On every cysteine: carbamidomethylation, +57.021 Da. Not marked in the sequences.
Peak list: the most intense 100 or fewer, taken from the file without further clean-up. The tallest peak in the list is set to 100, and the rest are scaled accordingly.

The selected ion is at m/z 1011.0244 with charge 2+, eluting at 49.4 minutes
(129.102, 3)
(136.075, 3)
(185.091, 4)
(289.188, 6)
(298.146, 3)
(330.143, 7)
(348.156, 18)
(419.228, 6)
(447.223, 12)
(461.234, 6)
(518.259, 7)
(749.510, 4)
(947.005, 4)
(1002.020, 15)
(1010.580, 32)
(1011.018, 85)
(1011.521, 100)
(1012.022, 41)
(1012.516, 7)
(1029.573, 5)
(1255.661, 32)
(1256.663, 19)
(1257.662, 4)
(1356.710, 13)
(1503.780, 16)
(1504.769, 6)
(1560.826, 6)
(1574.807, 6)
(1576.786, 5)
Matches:
* PSYVAFTPEGERLIGDAAK (confidence 0.99)
Modified residues: none; Error: +3.8 ppm; Matched intensity: 87%; Protein match: Endoplasmic reticulum chaperone BiP (HSPA5, P11021); Location: 63-81; Precursor neutral mass: 2020.034 Da
Peak annotations: y1-H2O (129.102) | immonium Y (136.075) | b2 (185.091) | y3 (289.188) | b3-H2O (330.143) | b3 (348.156) | a4 (419.228) | b4 (447.223) | y5 (461.234) | b5 (518.259) | precursor-H2O++ (1002.020) | precursor++ (1011.018) | precursor++ 13C (1011.521) | precursor++ 13C2 (1012.022) | precursor++ 13C3 (1012.516) | y10 (1029.573) | y12 (1255.661) | y12 13C (1256.663) | y12 13C2 (1257.662) | y13 (1356.710) | y14 (1503.780) | y15 (1574.807)

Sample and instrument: Sampled organism(s): Homo sapiens. Tandem mass spectra were obtained by HCD.